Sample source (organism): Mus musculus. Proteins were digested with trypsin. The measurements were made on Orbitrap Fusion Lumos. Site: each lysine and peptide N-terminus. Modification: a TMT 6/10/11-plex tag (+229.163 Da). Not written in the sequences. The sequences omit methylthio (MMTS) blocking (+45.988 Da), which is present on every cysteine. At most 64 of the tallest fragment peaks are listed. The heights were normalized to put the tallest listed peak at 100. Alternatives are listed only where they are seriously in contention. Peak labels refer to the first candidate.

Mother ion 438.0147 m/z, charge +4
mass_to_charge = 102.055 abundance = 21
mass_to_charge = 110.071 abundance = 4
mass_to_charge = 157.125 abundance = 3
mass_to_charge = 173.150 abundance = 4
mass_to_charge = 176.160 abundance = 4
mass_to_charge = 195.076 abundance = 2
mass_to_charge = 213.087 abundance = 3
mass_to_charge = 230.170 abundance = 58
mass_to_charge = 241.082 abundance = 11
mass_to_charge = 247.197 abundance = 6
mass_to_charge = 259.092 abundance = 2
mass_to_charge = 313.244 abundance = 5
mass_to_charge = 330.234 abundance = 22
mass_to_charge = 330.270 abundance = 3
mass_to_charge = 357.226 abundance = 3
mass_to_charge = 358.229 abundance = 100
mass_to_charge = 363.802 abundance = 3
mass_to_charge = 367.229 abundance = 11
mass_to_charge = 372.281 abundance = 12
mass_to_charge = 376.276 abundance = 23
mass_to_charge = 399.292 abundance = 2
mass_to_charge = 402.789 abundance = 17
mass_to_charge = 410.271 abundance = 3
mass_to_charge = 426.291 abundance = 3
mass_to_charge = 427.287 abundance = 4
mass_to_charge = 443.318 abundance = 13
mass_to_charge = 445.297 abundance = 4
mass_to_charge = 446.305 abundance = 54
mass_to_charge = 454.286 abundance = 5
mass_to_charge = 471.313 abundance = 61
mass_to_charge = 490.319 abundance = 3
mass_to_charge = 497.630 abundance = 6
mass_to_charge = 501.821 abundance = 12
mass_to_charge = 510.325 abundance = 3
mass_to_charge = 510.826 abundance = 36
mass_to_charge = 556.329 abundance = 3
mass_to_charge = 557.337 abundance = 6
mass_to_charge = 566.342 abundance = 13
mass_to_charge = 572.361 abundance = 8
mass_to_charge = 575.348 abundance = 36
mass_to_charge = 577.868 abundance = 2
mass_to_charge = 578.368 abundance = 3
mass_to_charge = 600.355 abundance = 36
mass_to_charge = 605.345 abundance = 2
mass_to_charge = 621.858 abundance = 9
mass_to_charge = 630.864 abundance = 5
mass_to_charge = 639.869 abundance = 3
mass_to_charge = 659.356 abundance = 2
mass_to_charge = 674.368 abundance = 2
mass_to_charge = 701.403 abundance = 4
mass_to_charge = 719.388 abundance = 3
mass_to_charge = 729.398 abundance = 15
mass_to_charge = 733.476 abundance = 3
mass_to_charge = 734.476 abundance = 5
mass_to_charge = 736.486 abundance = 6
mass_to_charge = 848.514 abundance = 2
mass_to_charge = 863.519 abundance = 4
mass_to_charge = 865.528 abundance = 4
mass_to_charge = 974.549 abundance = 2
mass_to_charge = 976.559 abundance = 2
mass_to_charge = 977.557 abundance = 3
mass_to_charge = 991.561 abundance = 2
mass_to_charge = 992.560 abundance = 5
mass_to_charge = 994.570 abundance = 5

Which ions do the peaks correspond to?
376.276 [y1] | 402.789 [y3++] | 446.305 [y4++] | 510.826 [y5++] | 575.348 [y6++] | 639.869 [y7++] | 358.229 [b1] | 471.313 [b2] | 600.355 [b3] | 729.398 [b4] | 501.821 [y5-H2O++] | 566.342 [y6-H2O++] | 630.864 [y7-H2O++] | 454.286 [b2-NH3] | 330.234 [a1] | 443.318 [a2] | 572.361 [a3] | 701.403 [a4] | 241.082 [internal-EE-H2O] | 259.092 [internal-EE] | 427.287 [internal-SK-H2O] | 445.297 [internal-SK] | 102.055 [E immonium] | 230.170 [tag ion]

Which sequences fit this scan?
QLEEESKAK - almost certain

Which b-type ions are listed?
b1, b2, b3 and b4.

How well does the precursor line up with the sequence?
That is an error of +0.5 ppm, since the calculated m/z is 438.0145.